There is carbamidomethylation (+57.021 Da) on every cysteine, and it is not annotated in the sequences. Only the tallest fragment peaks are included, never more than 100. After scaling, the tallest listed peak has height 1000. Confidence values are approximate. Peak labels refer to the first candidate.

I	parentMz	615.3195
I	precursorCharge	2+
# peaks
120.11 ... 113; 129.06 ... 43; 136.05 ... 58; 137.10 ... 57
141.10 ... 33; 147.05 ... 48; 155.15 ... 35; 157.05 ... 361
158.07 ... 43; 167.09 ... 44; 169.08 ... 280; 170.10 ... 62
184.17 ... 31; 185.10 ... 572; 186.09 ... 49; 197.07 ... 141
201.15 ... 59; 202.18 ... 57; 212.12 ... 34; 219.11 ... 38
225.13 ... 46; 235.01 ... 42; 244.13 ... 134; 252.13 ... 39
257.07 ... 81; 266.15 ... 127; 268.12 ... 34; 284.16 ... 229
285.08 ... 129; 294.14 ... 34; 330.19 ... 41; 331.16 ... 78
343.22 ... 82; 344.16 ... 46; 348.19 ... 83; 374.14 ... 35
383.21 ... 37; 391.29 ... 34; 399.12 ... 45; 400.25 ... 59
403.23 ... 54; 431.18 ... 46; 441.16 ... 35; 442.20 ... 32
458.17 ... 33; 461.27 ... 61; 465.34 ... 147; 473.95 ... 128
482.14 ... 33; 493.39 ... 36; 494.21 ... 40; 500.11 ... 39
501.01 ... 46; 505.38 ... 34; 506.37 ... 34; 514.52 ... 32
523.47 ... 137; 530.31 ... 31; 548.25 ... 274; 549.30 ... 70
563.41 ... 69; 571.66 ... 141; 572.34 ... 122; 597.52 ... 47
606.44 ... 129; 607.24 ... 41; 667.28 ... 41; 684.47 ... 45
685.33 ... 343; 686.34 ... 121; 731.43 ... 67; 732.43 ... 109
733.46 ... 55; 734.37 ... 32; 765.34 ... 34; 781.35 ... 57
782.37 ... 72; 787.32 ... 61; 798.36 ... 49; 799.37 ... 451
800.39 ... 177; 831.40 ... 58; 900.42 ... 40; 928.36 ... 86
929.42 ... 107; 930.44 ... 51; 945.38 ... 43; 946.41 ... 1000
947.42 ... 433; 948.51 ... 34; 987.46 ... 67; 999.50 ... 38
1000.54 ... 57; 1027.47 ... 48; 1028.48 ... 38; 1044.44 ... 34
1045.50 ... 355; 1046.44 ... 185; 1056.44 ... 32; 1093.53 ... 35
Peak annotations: F immonium (120.11), Y immonium (136.05), a(2) (157.05), y(1) or b(2) (185.10), b(3)-H2O (266.15), b(3) (284.16), y(2)-H2O (330.19), y(2)-NH3 (331.16), y(5)(2+) (343.22), y(2) (348.19), a(4) (403.23), b(4) (431.18), y(3) (461.27), y(7)(2+) (473.95), y(8)(2+) or b(9)(2+) (523.47), y(4)-H2O (530.31), y(4) (548.25), y(4) isotope (549.30), y(9)(2+) (571.66), p-H2O(2+) (606.44), y(5)-H2O (667.28), y(5) (685.33), y(5) isotope (686.34), y(6)-H2O (781.35), y(6)-NH3 (782.37), y(6) (799.37), y(6) isotope (800.39), y(7)-H2O (928.36), y(7)-NH3 (929.42), y(7)-NH3 isotope (930.44), y(7) (946.41), y(7) isotope (947.42), y(8) (1045.50), y(8) isotope (1046.44)
Assignment: SPVFNHSLYR(+10)
Est. probability: 0.99
Precursor error: +1.3 ppm
Bond coverage: 8 of 9
Protein's organism: Homo sapiens
Measured neutral mass: 1228.624 Da
Stretches of unproven order: Y9-R10

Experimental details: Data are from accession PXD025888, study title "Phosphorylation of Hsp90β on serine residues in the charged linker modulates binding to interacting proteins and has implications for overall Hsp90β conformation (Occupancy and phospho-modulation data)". The sample was sourced from Homo sapiens. Spectra were acquired on Orbitrap Fusion. Fragment m/z values are accurate only to about 0.5.